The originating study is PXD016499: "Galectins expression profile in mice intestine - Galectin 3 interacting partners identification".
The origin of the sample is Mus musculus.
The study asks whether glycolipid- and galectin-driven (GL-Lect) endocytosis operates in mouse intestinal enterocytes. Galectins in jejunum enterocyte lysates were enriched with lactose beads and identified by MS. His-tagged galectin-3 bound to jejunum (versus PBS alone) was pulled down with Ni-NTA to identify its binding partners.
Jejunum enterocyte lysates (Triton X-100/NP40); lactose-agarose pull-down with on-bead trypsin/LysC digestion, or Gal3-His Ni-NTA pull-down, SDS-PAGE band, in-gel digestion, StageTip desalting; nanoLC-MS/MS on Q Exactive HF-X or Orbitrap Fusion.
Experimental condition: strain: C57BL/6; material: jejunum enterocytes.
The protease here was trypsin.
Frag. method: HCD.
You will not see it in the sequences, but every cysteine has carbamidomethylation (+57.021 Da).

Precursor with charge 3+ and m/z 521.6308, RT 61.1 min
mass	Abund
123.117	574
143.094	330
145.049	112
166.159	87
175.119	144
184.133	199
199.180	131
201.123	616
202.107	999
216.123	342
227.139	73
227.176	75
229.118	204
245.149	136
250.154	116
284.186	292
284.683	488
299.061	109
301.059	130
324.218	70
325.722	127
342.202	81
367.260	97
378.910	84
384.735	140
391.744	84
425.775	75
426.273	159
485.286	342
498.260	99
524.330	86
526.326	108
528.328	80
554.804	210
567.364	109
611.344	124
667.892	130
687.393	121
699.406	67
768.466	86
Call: DILLLGNHYVIHR
Chance of being right: 99%
Runners-up: none
Molecular formula: C72H115N21O18; Calculated monoisotopic mass: 1561.8729 Da; Backbone bonds with an ion: 7 of 12; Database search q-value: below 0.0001; Protein match: Hepatocyte nuclear factor 4-gamma (Hnf4g, Q9WUU6); Protein positions: 193-205; Species: Mus musculus; Neutral mass: 1561.871 Da; Residues the ladder does not order: D1-I2, G6-H8, V10-H12
Peak labels: 201.123 [a2] | 554.804 [y9^2] | 229.118 [b2] | 175.119 [y1] | 667.892 [y11^2] | 611.344 [y10^2] | 687.393 [y5] | 498.260 [y8^2] | 524.330 [y4] | 342.202 [b3]